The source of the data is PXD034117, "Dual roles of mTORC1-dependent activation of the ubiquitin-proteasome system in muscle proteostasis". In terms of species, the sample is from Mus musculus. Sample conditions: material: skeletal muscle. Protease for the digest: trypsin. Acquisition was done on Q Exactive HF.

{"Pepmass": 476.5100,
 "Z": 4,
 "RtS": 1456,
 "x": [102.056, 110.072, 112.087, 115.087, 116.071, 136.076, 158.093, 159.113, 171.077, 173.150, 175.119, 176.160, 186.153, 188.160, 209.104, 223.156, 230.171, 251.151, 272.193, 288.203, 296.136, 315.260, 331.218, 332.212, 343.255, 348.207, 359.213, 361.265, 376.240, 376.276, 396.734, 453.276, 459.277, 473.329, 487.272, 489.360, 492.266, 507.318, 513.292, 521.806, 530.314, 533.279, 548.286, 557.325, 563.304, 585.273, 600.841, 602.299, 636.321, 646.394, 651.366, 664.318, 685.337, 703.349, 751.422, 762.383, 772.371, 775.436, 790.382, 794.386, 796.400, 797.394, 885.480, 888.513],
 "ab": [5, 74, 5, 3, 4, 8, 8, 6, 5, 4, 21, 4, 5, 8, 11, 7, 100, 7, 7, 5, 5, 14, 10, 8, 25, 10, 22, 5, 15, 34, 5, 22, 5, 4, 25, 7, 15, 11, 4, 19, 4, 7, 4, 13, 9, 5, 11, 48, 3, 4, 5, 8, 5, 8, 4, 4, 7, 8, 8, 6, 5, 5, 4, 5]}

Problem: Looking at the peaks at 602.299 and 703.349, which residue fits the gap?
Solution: For a gap of 101.050, the match is threonine (T), with residue mass 101.048.

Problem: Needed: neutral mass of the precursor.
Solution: 1902.011 Da, from (m/z − 1.00728) × 4.

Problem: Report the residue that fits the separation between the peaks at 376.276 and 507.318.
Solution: A residue mass of 131.040, that of methionine (M), matches the observed gap of 131.042.

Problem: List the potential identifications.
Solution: (+229.16)-EQDTSAHLERMK(+229.16)
How sure: confident, 99%

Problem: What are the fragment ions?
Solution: 230.171 (whole tag), 110.072 (imm H), 602.299 (b3), 376.276 (y1), 487.272 (b2), 453.276 (y5(2+)), 359.213 (b1), 521.806 (y6(2+)), 557.325 (y7(2+)), 600.841 (y8(2+)), 507.318 (y2), 209.104 (internal AH), 348.207 (y6(3+)), 331.218 (a1), 790.382 (b5), 332.212 (y3(2+)), 703.349 (b4), 775.436 (y4-17), 223.156 (internal HL-28), 772.371 (b5-18), 251.151 (internal HL), 888.513 (y5-17), 396.734 (y4(2+)), 459.277 (a2), 102.056 (imm E), 296.136 (internal SAH), 651.366 (y9(2+)), 685.337 (b4-18), 112.087 (imm R-17), 585.273 (b3-17), 646.394 (y3-17), 762.383 (a5), 513.292 (y6-17(2+))

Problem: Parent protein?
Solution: Myosin-2 (Myh2, G3UW82), residues 1779 to 1790; it is shared, with other genes numbering 8.

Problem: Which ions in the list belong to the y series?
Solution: y1, y2, y3, y4, y5, y6, y7, y8 and y9.

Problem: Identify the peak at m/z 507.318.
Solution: m/z 507.318 is labelled y2, which refers to the last 2 residues (MK), charge 1+.